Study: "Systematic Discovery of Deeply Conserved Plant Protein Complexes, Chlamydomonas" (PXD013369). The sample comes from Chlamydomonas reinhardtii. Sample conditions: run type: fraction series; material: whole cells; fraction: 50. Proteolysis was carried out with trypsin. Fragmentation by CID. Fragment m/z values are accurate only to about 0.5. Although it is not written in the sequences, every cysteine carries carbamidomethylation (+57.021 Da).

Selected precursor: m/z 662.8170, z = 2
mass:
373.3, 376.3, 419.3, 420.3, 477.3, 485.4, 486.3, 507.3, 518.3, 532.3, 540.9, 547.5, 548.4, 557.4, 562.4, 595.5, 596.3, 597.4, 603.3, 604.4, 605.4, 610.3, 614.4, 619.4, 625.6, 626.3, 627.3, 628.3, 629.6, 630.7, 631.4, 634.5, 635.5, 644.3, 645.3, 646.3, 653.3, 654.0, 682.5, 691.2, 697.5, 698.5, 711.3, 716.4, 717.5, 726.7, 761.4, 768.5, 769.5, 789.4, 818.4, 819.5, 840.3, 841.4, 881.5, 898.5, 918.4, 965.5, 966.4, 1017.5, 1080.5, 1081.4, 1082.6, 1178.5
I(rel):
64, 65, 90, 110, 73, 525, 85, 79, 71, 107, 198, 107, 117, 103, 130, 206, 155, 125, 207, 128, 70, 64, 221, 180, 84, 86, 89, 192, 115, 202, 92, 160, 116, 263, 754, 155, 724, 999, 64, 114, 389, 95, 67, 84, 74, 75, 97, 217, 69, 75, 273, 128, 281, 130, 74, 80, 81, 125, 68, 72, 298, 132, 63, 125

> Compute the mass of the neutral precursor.
Mass (neutral) 1323.619 Da, computed as (m/z − 1.00728) × 2.

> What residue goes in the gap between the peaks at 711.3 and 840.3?
The separation is 129.0, consistent with glutamate (E) at residue mass 129.0.

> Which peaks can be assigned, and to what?
485.4 [y4]; 486.3 [y4 iso1]; 507.3 [b4]; 540.9 [y9 2+]; 614.4 [y5]; 654.0 [parent-H2O 2+]; 711.3 [b6]; 761.4 [y6]; 818.4 [y7]; 819.5 [y7 iso1]; 840.3 [b7]; 841.4 [b7 iso1]; 965.5 [y8]; 966.4 [y8 iso1]; 1080.5 [y9]; 1081.4 [y9 iso1]; 1178.5 [b10]

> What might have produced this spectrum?
MLDM(ox)GFEPQIK
Confidence: 99%